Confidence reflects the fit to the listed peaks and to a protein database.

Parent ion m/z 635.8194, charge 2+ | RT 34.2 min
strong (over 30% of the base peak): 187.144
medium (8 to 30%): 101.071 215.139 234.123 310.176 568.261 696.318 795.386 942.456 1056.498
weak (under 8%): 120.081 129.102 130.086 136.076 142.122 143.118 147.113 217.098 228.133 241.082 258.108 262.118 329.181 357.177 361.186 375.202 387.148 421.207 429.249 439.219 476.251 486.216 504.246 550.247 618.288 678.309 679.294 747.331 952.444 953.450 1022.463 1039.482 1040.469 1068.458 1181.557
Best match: TLNFVQEEYK, 0.99
PTMs: none
Chemical formula: C58H87N13O19
Share of listed intensity explained: 91%
Bond coverage: 8 of 9
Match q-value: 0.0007
Observed mass: 1269.624 Da
Annotation:
* 101.071 = immonium Q
* 120.081 = immonium F
* 129.102 = y1-H2O
* 130.086 = y1-NH3
* 136.076 = immonium Y
* 147.113 = y1
* 187.144 = a2
* 215.139 = b2
* 228.133 = int LN
* 234.123 = int NF-CO
* 258.108 = int QE
* 262.118 = int NF
* 310.176 = y2
* 329.181 = b3
* 357.177 = int VQE
* 361.186 = int NFV
* 375.202 = int LNF
* 387.148 = int QEE
* 421.207 = y3-H2O
* 439.219 = y3
* 476.251 = b4
* 486.216 = int VQEE
* 504.246 = int FVQE
* 550.247 = y4-H2O
* 568.261 = y4
* 678.309 = y5-H2O
* 679.294 = y5-NH3
* 696.318 = y5
* 795.386 = y6
* 942.456 = y7
* 1056.498 = y8

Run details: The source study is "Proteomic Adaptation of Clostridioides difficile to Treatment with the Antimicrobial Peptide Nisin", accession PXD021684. The biological source of the sample is Clostridioides difficile 630. Sample details: strain: 630Δerm; genotype: wild type; material: cells; medium: brain heart infusion; treatment: none (control, before nisin); time: 0 min; extract: membrane fraction; method: Q Exactive, top10 DDA. Enzyme: trypsin. The method of fragmentation was HCD.